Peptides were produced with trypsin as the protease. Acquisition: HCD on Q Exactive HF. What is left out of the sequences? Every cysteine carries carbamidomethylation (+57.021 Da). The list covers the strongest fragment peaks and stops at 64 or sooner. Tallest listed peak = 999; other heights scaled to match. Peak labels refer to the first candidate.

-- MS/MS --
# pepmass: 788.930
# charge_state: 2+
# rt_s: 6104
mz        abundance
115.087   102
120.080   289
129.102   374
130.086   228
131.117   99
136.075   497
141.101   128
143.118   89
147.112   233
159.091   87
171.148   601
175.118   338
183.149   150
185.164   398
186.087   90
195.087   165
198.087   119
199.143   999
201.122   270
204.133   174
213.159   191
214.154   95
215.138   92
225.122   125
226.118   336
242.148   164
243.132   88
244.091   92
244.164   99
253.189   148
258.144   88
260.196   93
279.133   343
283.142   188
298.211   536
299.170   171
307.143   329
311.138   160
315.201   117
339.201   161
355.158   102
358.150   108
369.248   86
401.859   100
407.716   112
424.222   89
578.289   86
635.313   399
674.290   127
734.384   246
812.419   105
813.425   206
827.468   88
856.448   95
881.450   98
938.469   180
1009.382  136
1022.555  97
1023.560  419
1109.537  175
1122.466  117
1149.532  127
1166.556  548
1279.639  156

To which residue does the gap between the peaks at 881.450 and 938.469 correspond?
The two peaks differ by 57.019; this matches glycine (G), residue mass 57.021.

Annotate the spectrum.
| m/z | ion |
|---|---|
| 147.112 | y1 +K |
| 307.143 | y2 +C |
| 578.289 | y5 +SAI |
| 635.313 | y6 +G |
| 734.384 | y7 +V |
| 881.450 | y8 +F |
| 938.469 | y9 +G |
| 1109.537 | y11 +GN |
| 1166.556 | y12 +G |
| 1279.639 | y13 +L |
| 199.143 | b2 +VV |
| 298.211 | b3 +V |
| 129.102 | y1-H2O |
| 130.086 | y1-NH3 |
| 1149.532 | y12-NH3 |
| 171.148 | a2 |
| 185.164 | internal-VL-CO |
| 213.159 | internal-VL |
| 369.248 | internal-VVLG |
| 120.080 | Imm-F |

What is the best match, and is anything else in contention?
VVVLGGNGFVGSAICK
Estimated probability: 99%

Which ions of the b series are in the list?
b2 and b3.